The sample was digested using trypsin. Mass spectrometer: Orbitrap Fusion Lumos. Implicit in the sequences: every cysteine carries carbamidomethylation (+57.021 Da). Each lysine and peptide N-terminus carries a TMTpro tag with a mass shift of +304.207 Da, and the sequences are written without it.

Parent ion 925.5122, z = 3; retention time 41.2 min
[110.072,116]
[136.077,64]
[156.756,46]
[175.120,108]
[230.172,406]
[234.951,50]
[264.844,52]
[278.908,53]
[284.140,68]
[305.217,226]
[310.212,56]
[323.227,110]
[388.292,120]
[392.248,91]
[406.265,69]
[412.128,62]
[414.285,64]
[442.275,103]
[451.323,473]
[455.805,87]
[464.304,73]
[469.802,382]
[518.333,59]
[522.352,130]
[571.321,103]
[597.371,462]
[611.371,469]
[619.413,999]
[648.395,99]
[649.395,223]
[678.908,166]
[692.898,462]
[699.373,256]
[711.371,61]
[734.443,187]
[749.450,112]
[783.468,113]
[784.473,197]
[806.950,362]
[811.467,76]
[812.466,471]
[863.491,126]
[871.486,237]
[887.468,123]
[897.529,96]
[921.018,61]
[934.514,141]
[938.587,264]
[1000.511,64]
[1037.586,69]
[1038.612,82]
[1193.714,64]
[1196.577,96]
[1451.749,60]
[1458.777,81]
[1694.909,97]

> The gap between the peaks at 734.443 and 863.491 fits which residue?
Peak-to-peak difference 129.048; matches glutamate (E), residue mass 129.043.

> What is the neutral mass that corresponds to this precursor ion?
2773.515 Da, where the mass equals 3 times (m/z − 1.00728).

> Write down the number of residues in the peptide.
The peptide has 16 residues.

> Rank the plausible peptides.
* SKNPWYIDEVAEDPAK - 99%

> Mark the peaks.
136.077 -> Imm-Y; 284.140 -> PW internal; 305.217 -> cleaved tag; 310.212 -> y3^2; 392.248 -> b1; 451.323 -> y1; 469.802 -> b3^2; 518.333 -> b4^2; 522.352 -> y2; 611.371 -> b5^2; 619.413 -> y3; 692.898 -> b6^2; 734.443 -> y4; 749.450 -> b7^2; 806.950 -> b8^2; 863.491 -> y5; 871.486 -> b9^2; 921.018 -> b10^2; 934.514 -> y6; 938.587 -> b3

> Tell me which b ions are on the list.
b1, b3, b4, b5, b6, b7, b8, b9 and b10.

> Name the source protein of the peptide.
Ubiquitin carboxyl-terminal hydrolase CYLD (Cyld, Q80TQ2), residues 367 to 382.

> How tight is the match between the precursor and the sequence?
Calc. m/z 925.5109, error +1.4 ppm.

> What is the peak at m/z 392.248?
m/z 392.248 is labelled b1, which refers to the first residue (S), charge 1+.